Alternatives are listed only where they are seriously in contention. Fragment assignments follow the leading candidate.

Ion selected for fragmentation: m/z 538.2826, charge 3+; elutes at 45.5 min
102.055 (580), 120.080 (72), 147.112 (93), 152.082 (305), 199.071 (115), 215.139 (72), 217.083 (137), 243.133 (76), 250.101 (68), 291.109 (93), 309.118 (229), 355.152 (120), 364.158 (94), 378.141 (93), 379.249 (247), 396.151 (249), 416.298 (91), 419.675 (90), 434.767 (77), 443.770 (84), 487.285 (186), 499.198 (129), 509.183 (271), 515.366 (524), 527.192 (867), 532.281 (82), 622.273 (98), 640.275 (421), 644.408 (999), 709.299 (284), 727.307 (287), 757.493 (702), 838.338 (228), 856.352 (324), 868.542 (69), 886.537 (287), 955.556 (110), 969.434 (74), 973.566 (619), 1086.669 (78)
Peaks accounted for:
147.112	y1
416.298	y3
515.366	y4
644.408	y5
757.493	y6
379.249	y6²⁺
886.537	y7
443.770	y7²⁺
973.566	y8
487.285	y8²⁺
309.118	b2
396.151	b3
527.192	b4
640.275	b5
727.307	b6
364.158	b6²⁺
856.352	b7
969.434	b8
434.767	y7-H2O²⁺
955.556	y8-H2O
291.109	b2-H2O
378.141	b3-H2O
509.183	b4-H2O
709.299	b6-H2O
355.152	b6-H2O²⁺
838.338	b7-H2O
419.675	b7-H2O²⁺
152.082	a1
499.198	a4
532.281	prec-H2O³⁺
199.071	ES-H2O internal
215.139	EL-CO internal
217.083	ES internal
243.133	EL internal
102.055	immonium E
Leading candidate: [Acetyl]-HESMISELEVRLK (confidence 99%)
Modifications: acetylation on the N-terminus | Formula: C69H117N19O23S | Backbone bonds with an ion: 10 of 12 | From protein: Myosin-11 (MYH11, P35749) | Residues: 1032-1044 | Precursor neutral mass: 1611.826 Da

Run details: Organism of origin: Homo sapiens. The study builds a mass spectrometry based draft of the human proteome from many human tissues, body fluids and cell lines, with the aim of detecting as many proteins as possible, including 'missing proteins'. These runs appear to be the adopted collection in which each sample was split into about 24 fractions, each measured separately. Protease: trypsin. Peptides were fragmented with HCD.